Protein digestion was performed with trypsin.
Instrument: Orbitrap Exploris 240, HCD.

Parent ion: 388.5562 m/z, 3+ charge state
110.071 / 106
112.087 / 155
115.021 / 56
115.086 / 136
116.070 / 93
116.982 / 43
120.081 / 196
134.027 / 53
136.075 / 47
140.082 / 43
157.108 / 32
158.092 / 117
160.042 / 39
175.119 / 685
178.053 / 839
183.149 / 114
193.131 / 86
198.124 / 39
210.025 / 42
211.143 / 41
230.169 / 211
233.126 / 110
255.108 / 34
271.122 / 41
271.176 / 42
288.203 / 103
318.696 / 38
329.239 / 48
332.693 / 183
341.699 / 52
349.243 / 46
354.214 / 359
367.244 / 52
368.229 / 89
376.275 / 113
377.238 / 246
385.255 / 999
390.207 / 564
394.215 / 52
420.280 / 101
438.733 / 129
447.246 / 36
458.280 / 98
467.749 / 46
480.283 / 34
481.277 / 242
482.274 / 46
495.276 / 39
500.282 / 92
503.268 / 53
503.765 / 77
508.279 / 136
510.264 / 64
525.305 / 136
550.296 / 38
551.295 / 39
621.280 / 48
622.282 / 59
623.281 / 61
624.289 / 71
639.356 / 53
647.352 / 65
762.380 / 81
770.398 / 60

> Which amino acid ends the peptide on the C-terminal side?
Arginine, i.e. R.

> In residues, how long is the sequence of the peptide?
Residues: 7.

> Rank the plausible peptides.
[TMT6plex]-FMRDPIR, 99%

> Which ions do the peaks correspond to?
112.087 = imm R-17 | 120.081 = imm F | 157.108 = y(1)-18 | 158.092 = y(1)-17 | 175.119 = y(1) | 183.149 = int. PI-28 | 193.131 = y(3)(2+) | 211.143 = int. PI | 230.169 = intact tag | 271.176 = y(2)-17 | 288.203 = y(2) | 332.693 = b(3)(2+) | 349.243 = a(1) | 367.244 = y(3)-18 | 368.229 = y(3)-17 | 377.238 = b(1) | 385.255 = y(3) | 390.207 = b(4)(2+) | 394.215 = y(6)(2+) | 438.733 = b(5)(2+) | 480.283 = a(2) | 482.274 = y(4)-18 | 495.276 = b(6)(2+) | 500.282 = y(4) | 508.279 = b(2) | 639.356 = y(5)-17 | 647.352 = b(3)-17 | 762.380 = b(4)-17 | 770.398 = y(6)-17

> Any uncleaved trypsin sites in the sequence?
1, on the C-terminal side of R3.

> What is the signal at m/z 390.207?
The ion at m/z 390.207 is b(4)(2+), corresponding to the first 4 residues (FMRD), charge 2+.

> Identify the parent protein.
Eukaryotic initiation factor 4A-I (Eif4a1, P60843), residues 227 to 233 (other genes whose proteins hold it: 1).